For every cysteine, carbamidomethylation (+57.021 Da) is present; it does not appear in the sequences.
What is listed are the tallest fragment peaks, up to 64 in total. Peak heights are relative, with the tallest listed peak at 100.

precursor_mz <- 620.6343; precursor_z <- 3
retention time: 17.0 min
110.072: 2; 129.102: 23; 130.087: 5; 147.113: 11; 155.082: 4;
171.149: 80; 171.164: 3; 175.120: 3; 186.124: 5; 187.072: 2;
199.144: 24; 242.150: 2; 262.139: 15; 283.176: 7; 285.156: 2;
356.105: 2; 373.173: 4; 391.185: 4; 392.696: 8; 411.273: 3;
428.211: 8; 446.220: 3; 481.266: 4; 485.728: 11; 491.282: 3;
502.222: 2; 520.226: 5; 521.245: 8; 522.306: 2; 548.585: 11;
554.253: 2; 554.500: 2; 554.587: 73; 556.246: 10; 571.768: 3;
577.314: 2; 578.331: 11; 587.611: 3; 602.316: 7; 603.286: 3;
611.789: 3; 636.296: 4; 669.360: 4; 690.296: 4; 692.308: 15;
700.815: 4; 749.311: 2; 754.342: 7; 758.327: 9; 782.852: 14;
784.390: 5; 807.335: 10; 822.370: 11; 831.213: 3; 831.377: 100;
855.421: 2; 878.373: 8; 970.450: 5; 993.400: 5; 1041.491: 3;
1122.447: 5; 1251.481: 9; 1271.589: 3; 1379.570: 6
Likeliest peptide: VVPGKKEEDADATEEDK
Conf.: confident
PTMs: none | Calculated mass: 1858.8796 Da | Precursor mass error: +0.8 ppm | Intensity explained: 75% | From protein: 40S ribosomal protein S8 (AXG93_4343s1180, A0A176VVF4)
Fragment assignments:
- y1-H2O, 129.10
- y1-NH3, 130.09
- y1, 147.11
- internal-PG, 155.08
- a2, 171.15
- internal-GK, 186.12
- internal-DA, 187.07
- b2, 199.14
- y2, 262.14
- internal-PGK, 283.18
- y3-H2O, 373.17
- y3, 391.19
- internal-PGKK, 411.27
- y4, 520.23
- y15+++, 554.59
- y16+++, 587.61
- internal-PGKKEE, 669.36
- y12++, 690.30
- y6, 692.31
- y13++, 754.34
- y14++, 782.85
- y7, 807.34
- y15-H2O++, 822.37
- y15++, 831.38
- y8, 878.37
- y9, 993.40
- y10, 1122.45
- y11, 1251.48
- y12, 1379.57

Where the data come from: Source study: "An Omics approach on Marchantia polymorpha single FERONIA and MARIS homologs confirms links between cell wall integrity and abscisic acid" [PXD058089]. Taxon: Marchantia polymorpha. Sample details: run type: fraction series; material: thallus with rhizoids; pooled conditions: Tak-1, Tak-2, Mpfer-1, Mpmri-1; extract: strong cation exchange fractionation; fraction: SCX fraction 7. Protein digestion was performed with trypsin. The instrument in this experiment was Q Exactive Plus; ions were fragmented by HCD.